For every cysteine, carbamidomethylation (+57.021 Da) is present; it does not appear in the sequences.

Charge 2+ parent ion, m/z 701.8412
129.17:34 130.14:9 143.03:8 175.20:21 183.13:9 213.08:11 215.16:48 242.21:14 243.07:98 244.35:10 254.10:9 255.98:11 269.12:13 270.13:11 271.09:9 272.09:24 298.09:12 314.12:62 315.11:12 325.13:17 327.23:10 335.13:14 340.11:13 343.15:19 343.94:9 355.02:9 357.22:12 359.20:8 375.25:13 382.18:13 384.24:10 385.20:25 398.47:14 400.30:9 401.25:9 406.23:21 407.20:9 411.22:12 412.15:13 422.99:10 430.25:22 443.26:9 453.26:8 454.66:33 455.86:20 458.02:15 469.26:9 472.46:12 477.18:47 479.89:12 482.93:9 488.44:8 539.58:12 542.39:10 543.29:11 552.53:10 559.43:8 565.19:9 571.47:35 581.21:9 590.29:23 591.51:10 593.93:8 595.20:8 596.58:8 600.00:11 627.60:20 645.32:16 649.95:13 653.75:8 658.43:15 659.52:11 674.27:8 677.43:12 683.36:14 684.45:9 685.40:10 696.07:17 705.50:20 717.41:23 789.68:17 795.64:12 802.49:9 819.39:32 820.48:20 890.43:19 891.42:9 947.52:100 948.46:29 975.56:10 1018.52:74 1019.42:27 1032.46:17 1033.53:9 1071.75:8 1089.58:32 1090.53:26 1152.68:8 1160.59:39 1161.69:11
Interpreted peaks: {"175.20": "y1", "335.13": "y2", "406.23": "y3", "477.18": "y4", "590.29": "y5", "705.50": "y6", "819.39": "y7", "890.43": "y8", "947.52": "y9", "1018.52": "y10", "1089.58": "y11", "1160.59": "y12", "243.07": "b2", "314.12": "b3", "385.20": "b4", "1071.75": "y11-H2O", "215.16": "a2", "357.22": "a4", "820.48": "y7 13C", "891.42": "y8 13C", "948.46": "y9 13C", "1019.42": "y10 13C", "1090.53": "y11 13C", "1161.69": "y12 13C"}
Best hit: IEAAAGANDLAACR
Assignment confidence: near certain, 99%
Mods: only the fixed ones
Chemical formula: C56H95N19O21S
Precursor mass error: +0.6 ppm
Cleavages seen: 12 of 13
Observed mass: 1401.668 Da

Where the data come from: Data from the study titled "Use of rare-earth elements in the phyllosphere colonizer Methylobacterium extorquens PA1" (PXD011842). Organism: Methylorubrum extorquens PA1. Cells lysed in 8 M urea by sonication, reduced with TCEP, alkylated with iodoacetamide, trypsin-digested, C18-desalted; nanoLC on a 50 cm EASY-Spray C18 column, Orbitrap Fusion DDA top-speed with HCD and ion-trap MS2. Conditions of this sample: strain: PA1; material: bacterial cells. Enzyme used for proteolysis: trypsin. Fragmentation: HCD; instrument: Orbitrap Fusion. MS2 resolution: low (0.5 m/z tolerance).